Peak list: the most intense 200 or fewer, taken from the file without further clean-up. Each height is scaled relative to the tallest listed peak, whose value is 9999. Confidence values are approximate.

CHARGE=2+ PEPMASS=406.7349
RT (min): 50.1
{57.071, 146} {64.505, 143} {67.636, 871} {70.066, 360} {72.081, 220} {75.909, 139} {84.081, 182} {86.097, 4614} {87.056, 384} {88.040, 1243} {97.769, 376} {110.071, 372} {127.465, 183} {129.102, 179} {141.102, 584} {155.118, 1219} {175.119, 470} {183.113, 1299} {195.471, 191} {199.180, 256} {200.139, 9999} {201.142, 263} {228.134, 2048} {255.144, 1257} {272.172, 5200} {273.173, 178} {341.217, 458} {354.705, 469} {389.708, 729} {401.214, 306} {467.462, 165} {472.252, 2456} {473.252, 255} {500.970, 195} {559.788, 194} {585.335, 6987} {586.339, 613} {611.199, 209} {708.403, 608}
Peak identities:
  70.07 imm. P
  86.10 imm. L/I
  87.06 a1+
  175.12 y1+
  200.14 a2+
  201.14 a2+ isotope
  228.13 b2+
  255.14 y2-NH3+
  272.17 y2+
  273.17 y2+ isotope
  341.22 b3+
  401.21 y3+
  472.25 y4+
  473.25 y4+ isotope
  585.34 y5+
  586.34 y5+ isotope
Shortlist:
1) NILAEPR	confident, 99%
Modified residues: none
Matched intensity: 78%
Cleavages seen: 5 of 6
Order not shown by the fragments: N1-I2

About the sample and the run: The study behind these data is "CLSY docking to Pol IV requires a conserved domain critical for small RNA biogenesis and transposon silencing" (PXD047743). The material is from Arabidopsis thaliana. Recorded for this sample: material: flowers, immunoprecipitated. The proteins had been digested by trypsin. Instrument: Q Exactive.